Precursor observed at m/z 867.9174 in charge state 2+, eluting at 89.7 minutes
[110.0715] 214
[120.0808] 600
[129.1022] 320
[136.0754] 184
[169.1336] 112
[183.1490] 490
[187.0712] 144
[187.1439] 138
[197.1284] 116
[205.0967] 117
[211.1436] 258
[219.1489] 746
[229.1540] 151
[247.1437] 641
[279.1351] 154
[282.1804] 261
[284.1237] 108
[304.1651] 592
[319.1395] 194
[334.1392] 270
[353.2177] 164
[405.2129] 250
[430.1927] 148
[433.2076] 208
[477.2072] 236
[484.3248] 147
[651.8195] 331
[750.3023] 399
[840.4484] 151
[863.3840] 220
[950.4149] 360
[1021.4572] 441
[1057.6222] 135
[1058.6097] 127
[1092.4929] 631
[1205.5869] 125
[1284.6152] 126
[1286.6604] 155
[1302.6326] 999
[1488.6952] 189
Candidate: VFGEPIAASLGTDGTHY 99%
PTMs: none
Calculated monoisotopic mass: 1733.8261 Da
Source protein: Dihydropyrimidinase-related protein 1 (CRMP1, Q14194)
Organism: Homo sapiens
Residues whose order the peaks leave open: V1-F2, G11-D13, G14-T15, H16-Y17
What each peak is:
[110.0715] 214 <H immonium>
[120.0808] 600 <F immonium>
[129.1022] 320 <unknown>
[136.0754] 184 <Y immonium>
[169.1336] 112 <unknown>
[183.1490] 490 <internal PI-28>
[187.0712] 144 <internal GE>
[187.1439] 138 <unknown>
[197.1284] 116 <unknown>
[205.0967] 117 <internal FG>
[211.1436] 258 <internal PI>
[219.1489] 746 <a2>
[229.1540] 151 <unknown>
[247.1437] 641 <b2>
[279.1351] 154 <unknown>
[282.1804] 261 <internal PIA>
[284.1237] 108 <internal GEP>
[304.1651] 592 <b3>
[319.1395] 194 <y2>
[334.1392] 270 <internal FGE>
[353.2177] 164 <internal PIAA>
[405.2129] 250 <a4>
[430.1927] 148 <unknown>
[433.2076] 208 <b4>
[477.2072] 236 <y4>
[484.3248] 147 <unknown>
[651.8195] 331 <y13(2+)>
[750.3023] 399 <y7>
[840.4484] 151 <unknown>
[863.3840] 220 <y8>
[950.4149] 360 <y9>
[1021.4572] 441 <y10>
[1057.6222] 135 <unknown>
[1058.6097] 127 <unknown>
[1092.4929] 631 <y11>
[1205.5869] 125 <y12>
[1284.6152] 126 <y13-18>
[1286.6604] 155 <unknown>
[1302.6326] 999 <y13>
[1488.6952] 189 <y15>

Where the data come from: The sample was sourced from Homo sapiens. Conditions of this sample: material: prefrontal cortex, sarkosyl-insoluble filament extract; clinical group: FTLD-TDP type C; extract: sarkosyl-insoluble, chymotrypsin digest; fraction: 4. The proteins were cleaved with chymotrypsin. The mass spectrometer used was Q Exactive Plus, with HCD as the fragmentation method.